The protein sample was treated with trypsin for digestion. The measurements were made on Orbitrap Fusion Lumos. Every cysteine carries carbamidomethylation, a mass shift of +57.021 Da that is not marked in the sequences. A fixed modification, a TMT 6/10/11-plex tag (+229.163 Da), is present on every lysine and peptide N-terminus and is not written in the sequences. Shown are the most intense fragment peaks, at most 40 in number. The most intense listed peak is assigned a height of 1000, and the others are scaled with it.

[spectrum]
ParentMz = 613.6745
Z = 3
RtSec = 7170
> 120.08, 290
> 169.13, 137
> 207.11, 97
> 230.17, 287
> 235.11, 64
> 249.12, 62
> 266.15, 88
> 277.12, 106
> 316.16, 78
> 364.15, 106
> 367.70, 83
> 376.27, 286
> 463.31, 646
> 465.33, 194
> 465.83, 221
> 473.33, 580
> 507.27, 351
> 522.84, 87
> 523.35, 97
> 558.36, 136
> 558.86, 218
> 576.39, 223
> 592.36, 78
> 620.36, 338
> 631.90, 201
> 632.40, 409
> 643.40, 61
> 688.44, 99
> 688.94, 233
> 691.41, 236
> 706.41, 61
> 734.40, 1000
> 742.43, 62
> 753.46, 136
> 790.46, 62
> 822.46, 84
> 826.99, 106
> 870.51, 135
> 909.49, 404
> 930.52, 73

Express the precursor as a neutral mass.
Mass (neutral) 1838.002 Da, computed as (m/z − 1.00728) × 3.

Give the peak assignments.
- 230.17: tag ion
- 376.27: y1
- 463.31: y2
- 507.27: b2
- 576.39: y3
- 592.36: a3
- 620.36: b3
- 691.41: y4
- 706.41: a4
- 734.40: b4
- 822.46: y5
- 909.49: y6
- 930.52: b6

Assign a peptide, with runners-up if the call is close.
#1 YNINPVSMDISK [confident, 99%]

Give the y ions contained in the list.
y1, y2, y3, y4, y5 and y6.

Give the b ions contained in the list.
b2, b3, b4 and b6.

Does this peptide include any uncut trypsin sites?
None.